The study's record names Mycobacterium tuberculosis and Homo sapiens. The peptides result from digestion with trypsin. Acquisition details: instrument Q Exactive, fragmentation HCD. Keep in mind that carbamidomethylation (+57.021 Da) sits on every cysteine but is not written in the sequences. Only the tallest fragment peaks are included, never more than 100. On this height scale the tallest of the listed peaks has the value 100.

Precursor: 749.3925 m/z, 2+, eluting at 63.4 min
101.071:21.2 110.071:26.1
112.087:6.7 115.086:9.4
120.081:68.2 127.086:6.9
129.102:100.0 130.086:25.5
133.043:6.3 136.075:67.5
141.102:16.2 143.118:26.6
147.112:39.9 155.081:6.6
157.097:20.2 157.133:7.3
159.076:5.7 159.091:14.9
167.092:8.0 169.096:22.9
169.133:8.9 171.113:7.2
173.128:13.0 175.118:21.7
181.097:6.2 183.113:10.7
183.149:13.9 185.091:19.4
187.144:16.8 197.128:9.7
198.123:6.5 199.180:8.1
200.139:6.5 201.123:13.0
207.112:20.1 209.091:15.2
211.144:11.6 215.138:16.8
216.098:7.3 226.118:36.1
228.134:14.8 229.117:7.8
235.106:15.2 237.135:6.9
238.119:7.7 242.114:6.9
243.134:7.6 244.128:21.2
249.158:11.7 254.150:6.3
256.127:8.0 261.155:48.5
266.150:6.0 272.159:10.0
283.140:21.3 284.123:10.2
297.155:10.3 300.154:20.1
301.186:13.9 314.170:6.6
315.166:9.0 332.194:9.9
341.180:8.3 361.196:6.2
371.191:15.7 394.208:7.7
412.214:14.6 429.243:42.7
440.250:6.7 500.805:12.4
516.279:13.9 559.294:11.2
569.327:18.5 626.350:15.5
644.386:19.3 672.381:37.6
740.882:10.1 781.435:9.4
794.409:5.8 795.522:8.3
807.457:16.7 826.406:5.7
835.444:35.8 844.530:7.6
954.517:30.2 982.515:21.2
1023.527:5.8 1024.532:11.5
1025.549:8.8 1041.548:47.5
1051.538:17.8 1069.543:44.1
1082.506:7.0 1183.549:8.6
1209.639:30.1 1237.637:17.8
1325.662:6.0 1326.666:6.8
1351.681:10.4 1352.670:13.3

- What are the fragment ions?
  112.087: Imm-R-17
120.081: Imm-F
129.102: y1-18
130.086: y1-17
136.075: Imm-Y
147.112: y1
238.119: int. SPA-18
244.128: y2-17
256.127: int. SPA
261.155: y2
283.140: int. PAN
315.166: y3-17
332.194: y3
361.196: b3
412.214: y4-17
429.243: y4
516.279: y5
559.294: b5
644.386: a6
672.381: b6
740.882: precursor-17(2+)
826.406: y7
835.444: b7
954.517: a8
982.515: b8
1023.527: y9-17
1041.548: a9
1051.538: b9-18
1069.543: b9
1209.639: a11
1237.637: b11
1351.681: b12

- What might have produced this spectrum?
  RGFPTIYFSPANK, almost certain, 99%

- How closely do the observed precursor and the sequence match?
  Error in ppm: -4.8 (calculated m/z 749.3961).

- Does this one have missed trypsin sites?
  1, located after R1.